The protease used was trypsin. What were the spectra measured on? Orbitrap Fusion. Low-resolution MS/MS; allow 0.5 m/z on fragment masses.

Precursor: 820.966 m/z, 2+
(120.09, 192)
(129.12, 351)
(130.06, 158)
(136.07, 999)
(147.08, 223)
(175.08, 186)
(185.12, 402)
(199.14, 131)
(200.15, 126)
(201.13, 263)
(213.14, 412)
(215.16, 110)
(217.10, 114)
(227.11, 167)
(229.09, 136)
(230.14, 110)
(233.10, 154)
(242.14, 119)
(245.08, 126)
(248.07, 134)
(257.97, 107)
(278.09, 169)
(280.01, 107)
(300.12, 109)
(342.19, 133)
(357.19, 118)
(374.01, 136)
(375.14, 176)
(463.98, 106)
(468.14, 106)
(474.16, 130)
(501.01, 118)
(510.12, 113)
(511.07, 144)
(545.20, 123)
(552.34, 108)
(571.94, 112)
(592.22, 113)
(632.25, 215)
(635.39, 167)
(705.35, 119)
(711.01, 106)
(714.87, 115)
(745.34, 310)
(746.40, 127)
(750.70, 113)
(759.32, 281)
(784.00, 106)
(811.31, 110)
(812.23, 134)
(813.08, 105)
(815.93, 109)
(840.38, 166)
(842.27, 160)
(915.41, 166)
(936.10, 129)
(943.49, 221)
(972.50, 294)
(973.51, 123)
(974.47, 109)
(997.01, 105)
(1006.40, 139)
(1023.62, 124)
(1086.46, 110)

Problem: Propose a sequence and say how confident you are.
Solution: VLLDNNGGILSAVEVK - high

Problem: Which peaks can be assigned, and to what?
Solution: 213.14 is b2, 185.12 is a2, 129.12 is y1-H2O, 745.34 is y7, 972.50 is y10, 147.08 is y1, 632.25 is y6, 375.14 is y3, 915.41 is y9, 229.09 is y2-NH3, 474.16 is y4, 746.40 is y7 M+1, 973.51 is y10 M+1, 545.20 is y5, 357.19 is y3-H2O, 714.87 is y14(2+), 1086.46 is y11

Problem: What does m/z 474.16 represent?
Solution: m/z 474.16 is due to y4, that is, the last 4 residues (VEVK), charge 1+.

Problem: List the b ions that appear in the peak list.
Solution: b2.

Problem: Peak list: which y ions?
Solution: y1, y3, y4, y5, y6, y7, y9, y10, y11 and y14.